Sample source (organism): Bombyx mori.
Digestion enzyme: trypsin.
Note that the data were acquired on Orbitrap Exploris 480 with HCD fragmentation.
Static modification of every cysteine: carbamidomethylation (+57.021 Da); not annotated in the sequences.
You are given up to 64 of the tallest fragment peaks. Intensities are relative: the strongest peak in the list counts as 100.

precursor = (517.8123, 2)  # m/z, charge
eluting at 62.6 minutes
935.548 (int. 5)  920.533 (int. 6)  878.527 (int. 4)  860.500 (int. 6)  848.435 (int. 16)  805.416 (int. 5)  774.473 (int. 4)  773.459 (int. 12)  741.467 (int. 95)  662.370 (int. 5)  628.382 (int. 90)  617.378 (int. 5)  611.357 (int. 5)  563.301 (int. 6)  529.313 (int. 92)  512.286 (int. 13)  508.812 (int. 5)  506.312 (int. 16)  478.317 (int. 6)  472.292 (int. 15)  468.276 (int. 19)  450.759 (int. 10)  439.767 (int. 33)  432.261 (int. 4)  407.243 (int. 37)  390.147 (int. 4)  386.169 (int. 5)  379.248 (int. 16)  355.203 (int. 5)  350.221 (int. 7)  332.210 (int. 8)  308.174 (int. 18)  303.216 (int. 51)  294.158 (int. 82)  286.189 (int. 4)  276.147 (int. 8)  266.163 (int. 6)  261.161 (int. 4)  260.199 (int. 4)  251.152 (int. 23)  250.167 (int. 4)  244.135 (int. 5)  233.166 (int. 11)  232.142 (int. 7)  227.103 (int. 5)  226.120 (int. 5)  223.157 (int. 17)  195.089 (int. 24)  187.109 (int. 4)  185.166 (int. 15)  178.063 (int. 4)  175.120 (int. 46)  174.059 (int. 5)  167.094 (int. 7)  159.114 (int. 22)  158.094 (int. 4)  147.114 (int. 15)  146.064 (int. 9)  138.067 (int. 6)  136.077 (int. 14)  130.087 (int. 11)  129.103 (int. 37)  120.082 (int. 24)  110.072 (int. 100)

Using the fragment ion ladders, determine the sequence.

The neutral mass of the precursor (m/z 517.8123, 2+) is 1033.610 Da.

Here is the y series, read from the C-terminus and starting from water plus a proton (19.018):
y1 175.120: +156.102 = R
y2 303.216: +128.096 = K
y3 432.261: +129.045 = E
y4 529.313: +97.052 = P
y5 628.382: +99.069 = V
y6 741.467: +113.085 = L/I
y7 878.527: +137.060 = H
y8 935.548: +57.021 = G
Whole peptide (MH+) minus the last y ion: 99.07 = V

b ladder, starting at 1.007 for a proton, read from the N-terminus:
b? 294.158: +293.151 = perhaps H + R (order unknown)
b? 407.243: +113.085 = L/I
b? 506.312: +99.069 = V
b? 860.500: +354.188 = residues left unassigned
From the end of the b ladder to the whole peptide (MH+, less water): 156.11 = R

The peptide assignment is VGHLVPEKR, for which the calculated mass is 1033.603 Da. The masses do not tell L from I, so that choice is not read from the ladders.

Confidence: 99%
Peak labels: imm H = 110.072, a2+ = 129.103, y1-NH3+ = 158.094, GH-CO internal = 167.094, y1+ = 175.120, GH internal = 195.089, HL-CO internal = 223.157, PE internal = 227.103, HL internal = 251.152, a3+ = 266.163, b3-H2O+ = 276.147, y2-NH3+ = 286.189, b3+ = 294.158, y2+ = 303.216, GHL internal = 308.174, HLV internal = 350.221, PEK internal = 355.203, a4+ = 379.248, b4+ = 407.243, y3+ = 432.261, y7++ = 439.767, y8++ = 468.276, a5+ = 478.317, b5+ = 506.312, precursor-H2O++ = 508.812, y4-NH3+ = 512.286, y4+ = 529.313, y5-NH3+ = 611.357, y5+ = 628.382, y6+ = 741.467, b8+ = 860.500, y7+ = 878.527, y8+ = 935.548